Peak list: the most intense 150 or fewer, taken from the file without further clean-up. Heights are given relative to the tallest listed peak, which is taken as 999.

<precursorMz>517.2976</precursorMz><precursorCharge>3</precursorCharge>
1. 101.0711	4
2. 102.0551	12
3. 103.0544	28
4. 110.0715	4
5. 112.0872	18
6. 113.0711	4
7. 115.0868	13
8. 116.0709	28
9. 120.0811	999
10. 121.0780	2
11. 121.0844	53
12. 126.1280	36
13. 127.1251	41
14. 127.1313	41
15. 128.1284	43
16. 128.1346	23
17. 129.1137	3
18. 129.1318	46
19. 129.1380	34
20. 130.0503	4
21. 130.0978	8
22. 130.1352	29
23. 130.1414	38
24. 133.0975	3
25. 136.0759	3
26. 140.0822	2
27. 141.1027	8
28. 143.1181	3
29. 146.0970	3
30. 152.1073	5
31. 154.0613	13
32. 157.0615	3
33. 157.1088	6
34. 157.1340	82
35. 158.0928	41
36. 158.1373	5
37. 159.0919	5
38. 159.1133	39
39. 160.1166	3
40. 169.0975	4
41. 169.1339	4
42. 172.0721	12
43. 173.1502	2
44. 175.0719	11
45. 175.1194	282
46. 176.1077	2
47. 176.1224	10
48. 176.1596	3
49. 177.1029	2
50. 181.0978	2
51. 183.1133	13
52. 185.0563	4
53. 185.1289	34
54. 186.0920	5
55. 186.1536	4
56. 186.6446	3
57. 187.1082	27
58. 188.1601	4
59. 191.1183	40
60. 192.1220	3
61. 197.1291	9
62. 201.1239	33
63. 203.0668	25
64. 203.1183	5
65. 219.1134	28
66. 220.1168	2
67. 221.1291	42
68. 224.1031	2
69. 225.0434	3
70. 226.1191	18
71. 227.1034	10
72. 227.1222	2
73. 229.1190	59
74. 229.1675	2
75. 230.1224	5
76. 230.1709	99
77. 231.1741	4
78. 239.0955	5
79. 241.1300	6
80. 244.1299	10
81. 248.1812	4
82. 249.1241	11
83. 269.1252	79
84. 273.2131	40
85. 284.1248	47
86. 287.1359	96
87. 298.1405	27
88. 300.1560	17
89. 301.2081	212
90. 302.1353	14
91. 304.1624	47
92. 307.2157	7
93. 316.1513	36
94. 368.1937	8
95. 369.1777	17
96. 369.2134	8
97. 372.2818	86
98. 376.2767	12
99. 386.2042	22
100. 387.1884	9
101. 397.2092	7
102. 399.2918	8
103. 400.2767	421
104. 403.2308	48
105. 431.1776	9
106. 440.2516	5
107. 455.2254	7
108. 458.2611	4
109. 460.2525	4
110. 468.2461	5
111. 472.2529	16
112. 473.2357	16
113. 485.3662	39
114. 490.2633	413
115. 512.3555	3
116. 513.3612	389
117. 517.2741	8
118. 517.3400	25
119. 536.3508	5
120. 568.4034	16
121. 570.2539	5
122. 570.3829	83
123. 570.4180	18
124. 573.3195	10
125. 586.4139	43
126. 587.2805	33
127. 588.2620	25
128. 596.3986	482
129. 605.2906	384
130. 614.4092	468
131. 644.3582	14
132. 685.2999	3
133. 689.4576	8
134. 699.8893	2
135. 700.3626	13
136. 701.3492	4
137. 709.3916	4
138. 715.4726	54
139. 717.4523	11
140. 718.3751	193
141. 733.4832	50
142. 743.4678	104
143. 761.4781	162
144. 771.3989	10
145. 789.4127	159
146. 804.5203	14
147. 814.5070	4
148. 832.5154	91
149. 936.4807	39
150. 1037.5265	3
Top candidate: [TMT6plex]-AVLTFALDSVER
Conf.: 0.99
Mods: a TMT 6/10/11-plex tag on the N-terminus
Matched intensity: 90%
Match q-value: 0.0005
Observed mass: 1548.871 Da
Stretches of unproven order: none
Peak labels:
102.0551	imm. E
112.0872	imm. R-NH3
120.0811	imm. F
121.0844	imm. F+i
126.1280	tag reporter
127.1251	tag reporter
127.1313	tag reporter
128.1284	tag reporter
128.1346	tag reporter
129.1137	imm. R
129.1318	tag reporter
129.1380	tag reporter
130.1352	tag reporter
130.1414	tag reporter
157.1088	y1-H2O
157.1340	AL-CO internal
158.0928	y1-NH3
158.1373	AL-CO internal+i
159.1133	SV-CO internal
160.1166	SV-CO internal+i
169.0975	SV-H2O internal
175.0719	DS-CO internal
175.1194	y1
176.1224	y1+i
185.0563	DS-H2O internal
185.1289	AL internal
187.1082	SV internal
191.1183	FA-CO internal
192.1220	FA-CO internal+i
201.1239	LD-CO internal
203.0668	DS internal
219.1134	FA internal
220.1168	FA internal+i
221.1291	TF-CO internal
229.1190	LD internal
230.1224	LD internal+i
230.1709	whole tag
231.1741	whole tag+i
249.1241	TF internal
273.2131	a1
284.1248	DSV-H2O internal
287.1359	y2-NH3
298.1405	LDS-H2O internal
300.1560	ALD internal
301.2081	b1
302.1353	DSV internal
304.1624	y2
316.1513	LDS internal
372.2818	a2
386.2042	y3-NH3
387.1884	ALDS internal
400.2767	b2
403.2308	y3
431.1776	DSVE internal
472.2529	y4-H2O
473.2357	y4-NH3
485.3662	a3
490.2633	y4
513.3612	b3
586.4139	a4
587.2805	y5-H2O
588.2620	y5-NH3
596.3986	b4-H2O
605.2906	y5
614.4092	b4
700.3626	y6-H2O
701.3492	y6-NH3
718.3751	y6
733.4832	a5
743.4678	b5-H2O
761.4781	b5
771.3989	y7-H2O
789.4127	y7
804.5203	a6
814.5070	b6-H2O
832.5154	b6
936.4807	y8
1037.5265	y9

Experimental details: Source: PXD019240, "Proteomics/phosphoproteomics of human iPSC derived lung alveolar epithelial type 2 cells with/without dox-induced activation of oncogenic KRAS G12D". The sample derives from Homo sapiens. Digest: trypsin. MS/MS acquired on Q Exactive HF-X. Where isotope peaks gave a fragment's charge, it was converted to its singly charged m/z.